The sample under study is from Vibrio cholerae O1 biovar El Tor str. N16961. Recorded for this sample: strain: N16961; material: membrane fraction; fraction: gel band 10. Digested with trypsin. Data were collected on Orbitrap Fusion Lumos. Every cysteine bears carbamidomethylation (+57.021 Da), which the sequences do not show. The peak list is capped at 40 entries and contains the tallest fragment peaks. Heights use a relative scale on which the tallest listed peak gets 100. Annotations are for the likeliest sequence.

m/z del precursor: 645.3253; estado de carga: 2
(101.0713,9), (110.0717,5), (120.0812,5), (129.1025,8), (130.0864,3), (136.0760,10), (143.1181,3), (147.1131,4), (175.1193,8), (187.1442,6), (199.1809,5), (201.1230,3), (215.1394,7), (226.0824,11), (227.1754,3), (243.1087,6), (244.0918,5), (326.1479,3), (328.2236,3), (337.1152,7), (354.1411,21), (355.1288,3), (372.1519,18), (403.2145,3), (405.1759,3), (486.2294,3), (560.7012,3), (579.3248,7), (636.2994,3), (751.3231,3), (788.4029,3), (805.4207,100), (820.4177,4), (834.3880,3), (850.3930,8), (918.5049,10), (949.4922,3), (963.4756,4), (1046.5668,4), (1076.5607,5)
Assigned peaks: 175.1193: y1, 579.3248: y4, 805.4207: y6, 403.2145: y6(2+), 918.5049: y7, 1046.5668: y8, 244.0918: b2, 372.1519: b3, 226.0824: b2-H2O, 354.1411: b3-H2O, 355.1288: b3-NH3, 243.1087: int(NQ), 101.0713: immonium Q, 136.0760: immonium Y
Putative IDs:
1) ENQIPELYQR [0.99]
PTMs: none
Elemental formula: C56H88N16O19
Calculated mass: 1288.6412 Da
Mass error: -4.0 ppm
Bonds covered: 5 of 9
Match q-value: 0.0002
Organism: Vibrio cholerae
Order not shown by the fragments: E1-N2, P5-E6, L7-Q9